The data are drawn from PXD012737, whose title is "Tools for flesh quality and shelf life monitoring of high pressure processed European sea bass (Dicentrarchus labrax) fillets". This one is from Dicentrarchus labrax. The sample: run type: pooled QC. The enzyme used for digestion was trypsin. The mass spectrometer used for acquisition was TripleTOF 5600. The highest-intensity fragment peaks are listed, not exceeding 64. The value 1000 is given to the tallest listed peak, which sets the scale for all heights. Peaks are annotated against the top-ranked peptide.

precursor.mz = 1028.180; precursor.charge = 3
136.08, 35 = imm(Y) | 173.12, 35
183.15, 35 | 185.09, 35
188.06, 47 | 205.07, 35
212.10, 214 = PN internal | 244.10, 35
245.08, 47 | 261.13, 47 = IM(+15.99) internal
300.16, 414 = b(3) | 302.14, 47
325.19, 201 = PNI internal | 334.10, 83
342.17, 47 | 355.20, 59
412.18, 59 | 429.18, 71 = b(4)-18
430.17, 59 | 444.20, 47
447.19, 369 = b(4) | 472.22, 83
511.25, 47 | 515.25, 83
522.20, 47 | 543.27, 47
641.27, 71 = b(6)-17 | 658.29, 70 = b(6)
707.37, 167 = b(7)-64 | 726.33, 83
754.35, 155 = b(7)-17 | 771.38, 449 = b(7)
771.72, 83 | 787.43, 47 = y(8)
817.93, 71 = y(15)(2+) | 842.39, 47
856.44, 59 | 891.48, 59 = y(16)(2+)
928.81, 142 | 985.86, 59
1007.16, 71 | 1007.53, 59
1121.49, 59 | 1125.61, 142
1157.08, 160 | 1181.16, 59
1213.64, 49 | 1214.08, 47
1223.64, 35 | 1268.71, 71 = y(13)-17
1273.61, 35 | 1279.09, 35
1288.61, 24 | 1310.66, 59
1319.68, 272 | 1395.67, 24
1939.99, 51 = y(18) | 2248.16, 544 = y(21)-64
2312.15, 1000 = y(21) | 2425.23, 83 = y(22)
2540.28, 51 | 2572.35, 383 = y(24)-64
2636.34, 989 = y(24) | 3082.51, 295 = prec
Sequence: GEIM(+15.99)PNIPQM(+15.99)SAFWYAVRTAVINAASGR
Certainty: very likely, 90%
Other candidates: none in contention
Modified residues: oxidation on M4 and oxidation on M10 | Theoretical neutral mass: 3081.5164 Da | Explained intensity: 69% | Bonds covered: 8 of 27 | From protein: Maltose/maltodextrin-binding periplasmic protein (malE, P0AEX9) | Species: Escherichia coli | Order not shown by the fragments: G1-I3, P5-N6, P8-M10, S11-A12, W14-A20, V21-R28